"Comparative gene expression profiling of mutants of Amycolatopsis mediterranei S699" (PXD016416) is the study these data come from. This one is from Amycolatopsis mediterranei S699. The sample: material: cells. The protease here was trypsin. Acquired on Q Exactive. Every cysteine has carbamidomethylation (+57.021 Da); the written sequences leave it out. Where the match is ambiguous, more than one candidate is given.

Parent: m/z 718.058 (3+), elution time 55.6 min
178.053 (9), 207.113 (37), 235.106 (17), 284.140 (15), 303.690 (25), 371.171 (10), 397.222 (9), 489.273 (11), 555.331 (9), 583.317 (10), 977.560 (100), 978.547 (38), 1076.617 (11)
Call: SFATSVSPWIVPLAALEHAR (0.60); else something else (0.40)
Observed mass: 2151.152 Da
Peak annotations:
977.560 → y9
489.273 → y9²⁺
1076.617 → y10
235.106 → b2
207.113 → a2
284.140 → internal-PW
371.171 → internal-SPW
397.222 → internal-PWI